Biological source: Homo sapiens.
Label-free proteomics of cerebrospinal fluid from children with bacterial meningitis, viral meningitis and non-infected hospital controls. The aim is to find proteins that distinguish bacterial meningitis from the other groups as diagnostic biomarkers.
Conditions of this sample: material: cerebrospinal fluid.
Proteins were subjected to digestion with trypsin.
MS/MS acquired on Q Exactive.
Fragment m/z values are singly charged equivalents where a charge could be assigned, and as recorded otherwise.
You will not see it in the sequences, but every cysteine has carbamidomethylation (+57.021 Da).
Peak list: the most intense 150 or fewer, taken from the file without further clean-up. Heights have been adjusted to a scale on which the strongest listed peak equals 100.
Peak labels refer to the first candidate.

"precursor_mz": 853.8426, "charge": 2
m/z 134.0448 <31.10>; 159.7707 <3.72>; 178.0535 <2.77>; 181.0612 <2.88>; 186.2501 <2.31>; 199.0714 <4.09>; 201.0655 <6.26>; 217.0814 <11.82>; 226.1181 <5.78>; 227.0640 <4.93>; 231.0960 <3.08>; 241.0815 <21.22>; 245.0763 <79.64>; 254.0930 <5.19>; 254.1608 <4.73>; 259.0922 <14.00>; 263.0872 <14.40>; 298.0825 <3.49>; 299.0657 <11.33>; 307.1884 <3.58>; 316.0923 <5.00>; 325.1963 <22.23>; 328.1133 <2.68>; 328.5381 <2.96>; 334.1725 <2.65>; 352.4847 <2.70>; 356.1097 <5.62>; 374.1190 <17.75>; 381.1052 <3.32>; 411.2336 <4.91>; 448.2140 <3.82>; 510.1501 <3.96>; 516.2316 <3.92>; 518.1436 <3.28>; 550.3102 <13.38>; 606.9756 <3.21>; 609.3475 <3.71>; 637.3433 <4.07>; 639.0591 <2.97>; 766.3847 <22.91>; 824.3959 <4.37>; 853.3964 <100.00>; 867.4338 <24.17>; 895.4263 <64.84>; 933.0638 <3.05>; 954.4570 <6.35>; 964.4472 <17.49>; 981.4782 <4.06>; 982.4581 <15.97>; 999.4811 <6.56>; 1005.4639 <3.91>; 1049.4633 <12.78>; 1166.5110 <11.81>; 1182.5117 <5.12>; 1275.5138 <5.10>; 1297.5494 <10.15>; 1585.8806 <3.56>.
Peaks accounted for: b2 231.0960, y9 1166.5110
Possible sequences:
  TEM[Oxidation]YQNMDDEMKR | low
  TEMYQNM[Oxidation]DDEMKR | very low
The fragments leave the site open.